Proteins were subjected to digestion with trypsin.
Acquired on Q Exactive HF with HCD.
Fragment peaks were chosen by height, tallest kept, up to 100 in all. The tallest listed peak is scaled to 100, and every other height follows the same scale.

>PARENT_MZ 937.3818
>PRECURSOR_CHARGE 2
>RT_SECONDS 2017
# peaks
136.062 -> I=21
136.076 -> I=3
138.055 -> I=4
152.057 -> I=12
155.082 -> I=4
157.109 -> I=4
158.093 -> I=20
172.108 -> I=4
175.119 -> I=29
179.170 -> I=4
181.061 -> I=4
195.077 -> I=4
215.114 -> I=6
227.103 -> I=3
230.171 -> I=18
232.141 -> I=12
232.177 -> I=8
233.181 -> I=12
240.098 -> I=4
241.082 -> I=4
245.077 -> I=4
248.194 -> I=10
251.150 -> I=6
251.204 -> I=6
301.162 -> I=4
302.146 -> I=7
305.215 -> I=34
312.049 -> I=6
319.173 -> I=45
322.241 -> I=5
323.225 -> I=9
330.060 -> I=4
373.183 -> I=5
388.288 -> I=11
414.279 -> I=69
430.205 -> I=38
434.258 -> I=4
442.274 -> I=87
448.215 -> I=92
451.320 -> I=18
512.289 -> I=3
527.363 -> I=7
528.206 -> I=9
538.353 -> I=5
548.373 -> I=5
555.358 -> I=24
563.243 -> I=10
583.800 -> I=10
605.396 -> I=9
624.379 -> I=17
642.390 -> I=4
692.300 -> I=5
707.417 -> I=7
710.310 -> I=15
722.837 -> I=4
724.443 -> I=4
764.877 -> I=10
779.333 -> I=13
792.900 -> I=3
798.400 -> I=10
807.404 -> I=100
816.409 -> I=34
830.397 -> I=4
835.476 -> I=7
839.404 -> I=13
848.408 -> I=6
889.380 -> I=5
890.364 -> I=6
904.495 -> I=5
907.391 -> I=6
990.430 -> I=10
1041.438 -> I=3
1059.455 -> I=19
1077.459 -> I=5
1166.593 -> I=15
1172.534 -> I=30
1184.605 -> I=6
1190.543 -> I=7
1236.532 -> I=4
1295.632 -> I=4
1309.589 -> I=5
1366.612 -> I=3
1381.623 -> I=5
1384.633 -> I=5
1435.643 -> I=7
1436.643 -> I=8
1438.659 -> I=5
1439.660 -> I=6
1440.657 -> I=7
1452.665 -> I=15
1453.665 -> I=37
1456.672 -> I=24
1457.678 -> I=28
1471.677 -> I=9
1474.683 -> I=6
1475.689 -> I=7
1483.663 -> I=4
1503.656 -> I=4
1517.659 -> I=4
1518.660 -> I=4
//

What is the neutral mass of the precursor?
From (m/z − 1.00728) × 2 we get 1872.749 Da.

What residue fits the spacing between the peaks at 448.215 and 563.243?
They sit 115.028 apart, and that matches aspartate (D) (residue mass 115.027).

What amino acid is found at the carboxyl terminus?
It is arginine (R).

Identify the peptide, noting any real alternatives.
[+304.2071]-HLS[+79.9663]M[+15.9949]QS[+79.9663]FDESGR 99%

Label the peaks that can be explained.
157.11 y1-H2O, 158.09 y1-NH3, 175.12 y1, 215.11 y2-NH3, 232.14 y2, 301.16 y3-H2O, 302.15 y3-NH3, 305.22 whole tag, 319.17 y3, 414.28 a1, 430.21 y4-H2O, 442.27 b1, 448.22 y4, 527.36 a2, 555.36 b2, 563.24 y5, 624.38 b3-H3PO4, 692.30 y6-H2O, 710.31 y6, 779.33 y7-H3PO4, 907.39 y8-H3PO4